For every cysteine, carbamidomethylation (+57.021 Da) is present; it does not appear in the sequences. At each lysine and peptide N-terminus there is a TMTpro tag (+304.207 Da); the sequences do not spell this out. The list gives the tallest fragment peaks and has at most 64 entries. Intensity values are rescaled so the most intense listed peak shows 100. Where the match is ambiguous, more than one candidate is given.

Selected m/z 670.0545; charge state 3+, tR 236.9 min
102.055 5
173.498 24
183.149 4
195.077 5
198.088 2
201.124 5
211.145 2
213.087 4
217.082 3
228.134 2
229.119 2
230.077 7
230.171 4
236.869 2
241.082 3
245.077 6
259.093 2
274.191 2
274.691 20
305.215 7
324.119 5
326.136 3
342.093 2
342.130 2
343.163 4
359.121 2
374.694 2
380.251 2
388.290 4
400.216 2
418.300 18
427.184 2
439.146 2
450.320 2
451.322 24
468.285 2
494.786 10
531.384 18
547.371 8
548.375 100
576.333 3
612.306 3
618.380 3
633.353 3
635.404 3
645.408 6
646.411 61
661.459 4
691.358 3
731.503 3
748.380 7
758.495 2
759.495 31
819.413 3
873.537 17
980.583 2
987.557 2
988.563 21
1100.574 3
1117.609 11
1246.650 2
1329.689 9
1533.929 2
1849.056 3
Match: LLDINDEETLPK
Match confidence: secure
Lower-ranked matches: n/a
Calculated mass: 2007.1385 Da
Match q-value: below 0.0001
Source protein: Kinesin-like protein KIF23 (Kif23, E9Q5G3)
Species: Mus musculus
Measured neutral mass: 2007.142 Da
Order taken from the database: none
Fragment annotation: 548.375 (y2), 646.411 (b3), 759.495 (b4), 451.322 (y1), 988.563 (b6), 274.691 (y2^2), 531.384 (b2), 418.300 (b1), 873.537 (b5), 1117.609 (b7), 1329.689 (b9-H2O), 305.215 (tag ion), 230.077 (internal ND), 245.077 (internal DE), 201.124 (internal LD-CO), 102.055 (immonium E), 183.149 (internal LP-CO), 661.459 (y3), 343.163 (internal DIN), 1100.574 (b7-NH3), 241.082 (internal EE-H2O), 731.503 (a4), 217.082 (internal DE-CO), 1246.650 (b8), 229.119 (internal LD), 228.134 (internal IN), 359.121 (internal NDE), 211.145 (internal LP), 259.093 (internal EE)

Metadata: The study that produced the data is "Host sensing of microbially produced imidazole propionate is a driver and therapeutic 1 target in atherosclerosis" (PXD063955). Material from Mus musculus was analysed. The protease here was trypsin. Instrument = Orbitrap Fusion; fragmentation = HCD.